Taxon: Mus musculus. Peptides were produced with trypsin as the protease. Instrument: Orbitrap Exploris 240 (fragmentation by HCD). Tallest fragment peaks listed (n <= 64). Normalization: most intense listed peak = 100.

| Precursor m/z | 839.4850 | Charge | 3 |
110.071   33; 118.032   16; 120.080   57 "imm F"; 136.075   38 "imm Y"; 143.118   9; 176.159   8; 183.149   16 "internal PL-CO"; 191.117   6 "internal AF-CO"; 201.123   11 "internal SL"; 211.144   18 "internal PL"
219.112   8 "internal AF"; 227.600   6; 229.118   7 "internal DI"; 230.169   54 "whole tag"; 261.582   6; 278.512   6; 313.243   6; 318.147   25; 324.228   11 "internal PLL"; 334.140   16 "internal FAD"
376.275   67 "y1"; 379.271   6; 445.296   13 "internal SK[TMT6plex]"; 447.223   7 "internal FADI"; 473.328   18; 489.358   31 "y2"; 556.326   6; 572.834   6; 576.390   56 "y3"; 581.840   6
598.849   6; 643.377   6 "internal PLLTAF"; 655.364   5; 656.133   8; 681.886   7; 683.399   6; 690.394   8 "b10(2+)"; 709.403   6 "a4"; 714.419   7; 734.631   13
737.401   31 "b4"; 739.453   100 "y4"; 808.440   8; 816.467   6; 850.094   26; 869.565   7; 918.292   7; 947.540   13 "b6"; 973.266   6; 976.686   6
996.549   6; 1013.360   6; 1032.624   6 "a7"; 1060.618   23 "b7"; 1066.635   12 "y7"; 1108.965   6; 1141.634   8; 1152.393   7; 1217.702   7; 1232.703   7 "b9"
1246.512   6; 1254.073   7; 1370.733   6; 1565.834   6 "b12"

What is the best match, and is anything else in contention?
YESK[TMT6plex]PLLTAFADIVYSLK[TMT6plex] (confidence 0.99)

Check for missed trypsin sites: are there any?
Missed cleavages: none.

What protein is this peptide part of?
Acyl-CoA (8-3)-desaturase (Fads1, Q920L1), residues 417 to 434.

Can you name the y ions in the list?
y1, y2, y3, y4 and y7.